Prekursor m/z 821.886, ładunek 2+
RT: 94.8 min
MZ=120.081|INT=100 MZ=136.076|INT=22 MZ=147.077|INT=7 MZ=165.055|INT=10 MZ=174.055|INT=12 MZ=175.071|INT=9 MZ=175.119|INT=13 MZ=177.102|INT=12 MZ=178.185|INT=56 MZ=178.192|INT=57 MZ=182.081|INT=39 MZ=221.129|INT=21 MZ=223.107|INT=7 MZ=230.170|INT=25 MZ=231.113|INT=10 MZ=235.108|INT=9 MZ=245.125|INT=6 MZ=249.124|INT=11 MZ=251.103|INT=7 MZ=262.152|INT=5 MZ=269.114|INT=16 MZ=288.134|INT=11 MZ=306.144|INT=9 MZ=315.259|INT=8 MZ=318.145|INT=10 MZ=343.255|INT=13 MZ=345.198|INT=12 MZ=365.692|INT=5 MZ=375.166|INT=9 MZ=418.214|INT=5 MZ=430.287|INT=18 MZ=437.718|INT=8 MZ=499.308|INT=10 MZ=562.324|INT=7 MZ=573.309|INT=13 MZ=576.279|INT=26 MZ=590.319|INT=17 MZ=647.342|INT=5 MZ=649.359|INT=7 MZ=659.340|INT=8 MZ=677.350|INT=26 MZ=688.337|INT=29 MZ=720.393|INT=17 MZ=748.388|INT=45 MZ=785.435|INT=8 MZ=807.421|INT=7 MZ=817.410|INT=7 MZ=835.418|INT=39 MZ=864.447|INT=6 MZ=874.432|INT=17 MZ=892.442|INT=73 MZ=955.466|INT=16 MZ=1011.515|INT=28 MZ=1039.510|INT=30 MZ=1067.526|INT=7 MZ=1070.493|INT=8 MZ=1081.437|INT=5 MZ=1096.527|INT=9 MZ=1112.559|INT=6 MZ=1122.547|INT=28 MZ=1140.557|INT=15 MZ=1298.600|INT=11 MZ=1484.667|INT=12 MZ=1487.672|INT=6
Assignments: 182.081 is y1; 269.114 is y2; 343.255 is b1; 430.287 is b2; 590.319 is b3; 677.350 is b4; 748.388 is b5; 835.418 is b6; 892.442 is b7; 1039.510 is b8; 1140.557 is b9; 251.103 is y2-H2O; 659.340 is b4-H2O; 817.410 is b6-H2O; 874.432 is b7-H2O; 1122.547 is b9-H2O; 315.259 is a1; 562.324 is a3; 649.359 is a4; 720.393 is a5; 807.421 is a6; 864.447 is a7; 1011.515 is a8; 1112.559 is a9; 147.077 is int. SS-CO; 175.071 is int. SS; 221.129 is int. FT-CO; 231.113 is int. FT-H2O; 235.108 is int. FS; 249.124 is int. FT; 288.134 is int. GFT-H2O; 306.144 is int. GFT; 120.081 is F immonium; 136.076 is Y immonium; 230.170 is tag ion
Putative peptide: [TMT6plex]-LSC[Carbamidomethyl]SASGFTFSSY
Confidence in the match: 99%
PTMs: a TMT 6/10/11-plex tag on the N-terminus and carbamidomethylation on C3
Monoisotopic mass: 1641.7548 Da
Explained intensity: 65%
Bond coverage: 11 of 12
Source protein: Immunoglobulin heavy variable 3-64D (IGHV3-64D, A0A0J9YX35)
Position in protein: 39-51
Taxon: Homo sapiens
Neutral mass: 1641.757 Da

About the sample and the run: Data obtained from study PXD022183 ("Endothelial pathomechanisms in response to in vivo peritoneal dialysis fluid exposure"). The sample was obtained from Homo sapiens. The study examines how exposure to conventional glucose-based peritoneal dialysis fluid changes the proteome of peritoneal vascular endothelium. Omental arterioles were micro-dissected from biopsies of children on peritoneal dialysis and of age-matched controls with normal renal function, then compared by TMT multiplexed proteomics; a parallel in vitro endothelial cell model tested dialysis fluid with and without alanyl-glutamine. Digested with trypsin. The mass spectrometer used was Q Exactive, with HCD as the fragmentation method.